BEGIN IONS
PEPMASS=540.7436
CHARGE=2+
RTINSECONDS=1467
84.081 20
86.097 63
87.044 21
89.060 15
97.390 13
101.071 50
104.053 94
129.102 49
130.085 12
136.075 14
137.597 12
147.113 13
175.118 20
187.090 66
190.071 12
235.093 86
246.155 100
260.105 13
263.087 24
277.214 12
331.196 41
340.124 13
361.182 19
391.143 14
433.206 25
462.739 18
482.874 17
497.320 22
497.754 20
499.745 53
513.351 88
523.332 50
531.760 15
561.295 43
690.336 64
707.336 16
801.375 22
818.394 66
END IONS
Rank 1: MMQESIDAR
Assignment confidence: 0.99
Monoisotopic mass: 1079.4740 Da
Mass error: -1.2 ppm
Share of listed intensity explained: 52%
Backbone bonds with an ion: 6 of 8
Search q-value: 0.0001
Taxon: Saccharomyces cerevisiae
Precursor neutral mass: 1079.473 Da
Fragment annotation: 86.097 = Imm-L/I; 101.071 = Imm-Q; 104.053 = Imm-M; 175.118 = y1+; 235.093 = a2+; 246.155 = y2+; 260.105 = internal MQ; 263.087 = b2+; 361.182 = y3+; 391.143 = b3+; 561.295 = y5+; 690.336 = y6+; 801.375 = y7-NH3+; 818.394 = y7+

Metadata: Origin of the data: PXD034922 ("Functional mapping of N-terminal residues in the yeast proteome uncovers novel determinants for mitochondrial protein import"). The sample was taken from Saccharomyces cerevisiae. Sample details: strain: BY4741; material: cells; genotype: ARD1-protein A tagged; treatment: bait Ard1p (NatA); extract: IgG affinity purification of translating ribosomes (sel-TRAP). Proteolysis was carried out with trypsin. Fragmentation: HCD; instrument: Q Exactive.